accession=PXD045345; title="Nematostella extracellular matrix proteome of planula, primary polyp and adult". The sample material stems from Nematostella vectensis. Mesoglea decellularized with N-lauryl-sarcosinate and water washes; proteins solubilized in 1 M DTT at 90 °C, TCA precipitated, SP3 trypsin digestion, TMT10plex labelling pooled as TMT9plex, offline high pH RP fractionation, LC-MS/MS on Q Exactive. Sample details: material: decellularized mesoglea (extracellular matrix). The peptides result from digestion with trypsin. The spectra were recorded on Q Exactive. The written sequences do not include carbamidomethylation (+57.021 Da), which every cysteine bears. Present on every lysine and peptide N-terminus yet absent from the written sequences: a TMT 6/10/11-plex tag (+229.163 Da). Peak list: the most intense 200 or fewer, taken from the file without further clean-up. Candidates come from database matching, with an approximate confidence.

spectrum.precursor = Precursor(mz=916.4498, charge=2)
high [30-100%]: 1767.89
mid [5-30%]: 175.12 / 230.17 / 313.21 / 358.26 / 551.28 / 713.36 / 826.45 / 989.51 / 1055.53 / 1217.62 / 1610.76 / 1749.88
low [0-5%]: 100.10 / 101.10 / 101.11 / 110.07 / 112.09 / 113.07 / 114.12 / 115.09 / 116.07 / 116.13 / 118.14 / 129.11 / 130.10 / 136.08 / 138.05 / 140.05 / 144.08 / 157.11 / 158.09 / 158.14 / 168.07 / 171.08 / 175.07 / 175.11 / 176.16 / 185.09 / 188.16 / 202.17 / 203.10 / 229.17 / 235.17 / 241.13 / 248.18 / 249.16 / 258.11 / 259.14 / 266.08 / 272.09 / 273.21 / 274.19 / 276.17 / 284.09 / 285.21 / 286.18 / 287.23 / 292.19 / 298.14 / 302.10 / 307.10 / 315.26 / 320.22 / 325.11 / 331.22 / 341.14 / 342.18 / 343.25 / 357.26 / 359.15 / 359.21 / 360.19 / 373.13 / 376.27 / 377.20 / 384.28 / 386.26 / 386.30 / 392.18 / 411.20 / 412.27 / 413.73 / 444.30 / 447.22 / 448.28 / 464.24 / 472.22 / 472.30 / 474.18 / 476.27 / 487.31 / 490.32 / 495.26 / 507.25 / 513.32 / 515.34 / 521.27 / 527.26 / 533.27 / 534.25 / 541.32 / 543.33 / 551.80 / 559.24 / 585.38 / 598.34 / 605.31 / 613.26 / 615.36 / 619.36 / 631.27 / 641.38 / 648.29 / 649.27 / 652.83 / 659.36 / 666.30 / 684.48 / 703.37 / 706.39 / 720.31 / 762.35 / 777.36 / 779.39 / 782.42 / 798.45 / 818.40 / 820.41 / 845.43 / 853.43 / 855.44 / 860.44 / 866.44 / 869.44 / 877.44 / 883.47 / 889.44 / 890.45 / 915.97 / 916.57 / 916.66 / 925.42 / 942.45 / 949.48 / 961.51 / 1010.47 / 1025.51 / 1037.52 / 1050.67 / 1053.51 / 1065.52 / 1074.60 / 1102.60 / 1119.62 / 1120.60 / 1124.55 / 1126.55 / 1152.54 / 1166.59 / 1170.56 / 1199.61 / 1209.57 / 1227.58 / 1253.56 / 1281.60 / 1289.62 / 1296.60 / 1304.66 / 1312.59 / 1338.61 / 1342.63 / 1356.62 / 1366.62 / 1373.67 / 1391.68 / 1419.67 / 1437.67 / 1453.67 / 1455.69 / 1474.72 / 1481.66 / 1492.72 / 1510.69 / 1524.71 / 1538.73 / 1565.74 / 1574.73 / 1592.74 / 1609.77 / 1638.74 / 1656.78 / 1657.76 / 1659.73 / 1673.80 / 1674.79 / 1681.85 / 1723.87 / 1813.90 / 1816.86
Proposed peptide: M(ox)VEGDIYLDSSTTR (0.99)
Modified residues: oxidation on M1
Precursor mass error: -1.2 ppm
Intensity explained: 42%
Bond coverage: 13 of 13
Protein: Metalloendopeptidase (NEMVEDRAFT_v1g172519, A7SNJ4)
Organism: Nematostella vectensis
Neutral mass: 1830.885 Da
Order not shown by the fragments: none
Explained peaks:
  551.28 y5
  230.17 whole tag
  713.36 b5-CH4SO
  1217.62 b9-CH4SO
  1055.53 y9
  175.12 y1
  826.45 b6-CH4SO
  989.51 b7-CH4SO
  1227.58 y11
  541.32 b3-CH4SO
  1455.69 b11
  1356.62 y12
  136.08 imm. Y
  377.20 b1
  1538.73 b12-H2O
  412.27 b2-CH4SO
  259.14 y2-NH3
  942.45 y8
  890.45 b6
  777.36 b5
  1102.60 b8-CH4SO
  360.19 y3-NH3
  158.09 y1-NH3
  1053.51 b7
  779.39 y7
  464.24 y4
  666.30 y6
  276.17 y2
  533.27 y5-H2O
  605.31 b3
  112.09 imm. R-NH3
  598.34 b4-CH4SO
  392.18 internal-DIY
  1170.56 y10
  476.27 b2
  1338.61 y12-H2O
  534.25 y5-NH3
  1304.66 b10-CH4SO
  649.27 y6-NH3
  157.11 y1-H2O
  447.22 y4-NH3
  1391.68 b11-CH4SO
  448.28 a2
  762.35 y7-NH3
  1437.67 b11-H2O
  925.42 y8-NH3
  1037.52 y9-H2O
  1166.59 b8
  284.09 internal-EGD-H2O
  1025.51 a7
  1152.54 y10-H2O
  129.11 imm. R
  1209.57 y11-H2O
  1492.72 b12-CH4SO
  648.29 y6-H2O
  302.10 internal-EGD